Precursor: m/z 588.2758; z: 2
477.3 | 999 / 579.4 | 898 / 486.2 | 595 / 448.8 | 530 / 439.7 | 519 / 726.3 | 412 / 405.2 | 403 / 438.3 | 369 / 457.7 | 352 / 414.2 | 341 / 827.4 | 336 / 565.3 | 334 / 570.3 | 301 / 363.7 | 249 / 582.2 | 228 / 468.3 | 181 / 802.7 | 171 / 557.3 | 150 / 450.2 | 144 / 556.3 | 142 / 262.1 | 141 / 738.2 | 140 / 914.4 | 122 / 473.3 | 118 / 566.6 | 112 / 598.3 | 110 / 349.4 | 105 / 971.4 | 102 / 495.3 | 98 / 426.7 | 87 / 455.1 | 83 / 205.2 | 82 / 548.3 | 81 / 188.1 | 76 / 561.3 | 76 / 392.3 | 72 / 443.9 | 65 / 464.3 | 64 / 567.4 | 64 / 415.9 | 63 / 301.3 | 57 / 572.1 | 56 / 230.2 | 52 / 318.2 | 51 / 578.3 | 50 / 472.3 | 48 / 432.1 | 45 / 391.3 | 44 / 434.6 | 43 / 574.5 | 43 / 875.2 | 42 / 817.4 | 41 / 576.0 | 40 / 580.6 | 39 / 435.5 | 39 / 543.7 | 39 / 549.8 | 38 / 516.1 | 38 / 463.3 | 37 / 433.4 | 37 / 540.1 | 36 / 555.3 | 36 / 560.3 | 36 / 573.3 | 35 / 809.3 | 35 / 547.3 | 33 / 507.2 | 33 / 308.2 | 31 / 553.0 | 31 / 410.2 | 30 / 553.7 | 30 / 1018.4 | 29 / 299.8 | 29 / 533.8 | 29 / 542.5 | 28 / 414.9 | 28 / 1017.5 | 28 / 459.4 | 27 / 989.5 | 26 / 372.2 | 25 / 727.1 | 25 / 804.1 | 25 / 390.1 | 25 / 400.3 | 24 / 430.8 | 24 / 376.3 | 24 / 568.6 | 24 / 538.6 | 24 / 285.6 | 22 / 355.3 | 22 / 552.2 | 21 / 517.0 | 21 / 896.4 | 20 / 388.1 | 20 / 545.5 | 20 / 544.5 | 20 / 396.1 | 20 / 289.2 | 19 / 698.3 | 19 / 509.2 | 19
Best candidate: (+229.16)-AHC(+57.02)QTSGW
Match confidence: confident
Calculated monoisotopic mass: 1174.5392 Da
Matched intensity: 43%
Backbone bonds with an ion: 7 of 7
Neutral mass: 1174.537 Da
Specificity: one end was not made by the enzyme
Residues the ladder does not order: none
Peaks accounted for: 205.2 y1 | 262.1 y2 | 301.3 b1 | 363.7 b4(2+) | 410.2 a2 | 414.2 b5(2+) | 438.3 b2 | 450.2 y4 | 457.7 b6(2+) | 486.2 b7(2+) | 560.3 y5-H2O | 570.3 a3 | 578.3 y5 | 579.4 precursor-H2O(2+) | 598.3 b3 | 726.3 b4 | 738.2 y6 | 809.3 b5-H2O | 827.4 b5 | 896.4 b6-H2O | 914.4 b6 | 971.4 b7

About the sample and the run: Taxon: Rattus norvegicus. The digesting enzyme was trypsin. MS/MS on Orbitrap Fusion Lumos, fragmentation by CID. Expect fragment mass errors of up to 0.5 m/z.